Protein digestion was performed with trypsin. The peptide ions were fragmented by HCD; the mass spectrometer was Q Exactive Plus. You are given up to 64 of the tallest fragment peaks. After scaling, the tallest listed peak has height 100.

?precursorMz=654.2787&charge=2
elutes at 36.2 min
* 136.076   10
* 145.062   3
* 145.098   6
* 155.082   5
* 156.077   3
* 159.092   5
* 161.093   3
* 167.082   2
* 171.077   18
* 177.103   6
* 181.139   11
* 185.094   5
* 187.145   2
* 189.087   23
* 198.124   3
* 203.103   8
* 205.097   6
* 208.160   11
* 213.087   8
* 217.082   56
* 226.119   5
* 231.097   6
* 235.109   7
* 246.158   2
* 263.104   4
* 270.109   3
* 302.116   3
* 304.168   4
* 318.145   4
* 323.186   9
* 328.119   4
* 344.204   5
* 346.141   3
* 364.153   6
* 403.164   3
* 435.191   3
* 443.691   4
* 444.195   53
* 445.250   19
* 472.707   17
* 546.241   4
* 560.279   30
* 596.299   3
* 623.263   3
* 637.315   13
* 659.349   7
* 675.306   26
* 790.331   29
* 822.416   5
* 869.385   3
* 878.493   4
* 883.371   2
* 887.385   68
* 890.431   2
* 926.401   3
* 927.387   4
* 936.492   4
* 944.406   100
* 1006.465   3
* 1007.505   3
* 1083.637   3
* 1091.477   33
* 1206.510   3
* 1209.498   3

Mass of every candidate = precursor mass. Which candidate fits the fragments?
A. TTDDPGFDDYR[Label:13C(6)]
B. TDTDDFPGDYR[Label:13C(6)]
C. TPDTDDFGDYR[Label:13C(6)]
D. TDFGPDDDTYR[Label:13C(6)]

D
Matched b and y ions by option: 4 for A, 6 for B, 3 for C and 15 for D.

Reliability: 99%
Labelled peaks: 181.139 (y1) | 344.204 (y2) | 445.250 (y3) | 560.279 (y4) | 675.306 (y5) | 790.331 (y6) | 887.385 (y7) | 444.195 (y7++) | 944.406 (y8) | 472.707 (y8++) | 1091.477 (y9) | 546.241 (y9++) | 1206.510 (y10) | 217.082 (b2) | 364.153 (b3) | 435.191 (y7-H2O++) | 926.401 (y8-H2O) | 927.387 (y8-NH3) | 346.141 (b3-H2O) | 403.164 (b4-H2O) | 189.087 (a2) | 155.082 (internal-GP) | 177.103 (internal-FG-CO) | 185.094 (internal-PD-CO) | 205.097 (internal-FG) | 213.087 (internal-PD) | 235.109 (internal-DF-CO) | 263.104 (internal-DF) | 270.109 (internal-GPD) | 136.076 (immonium Y)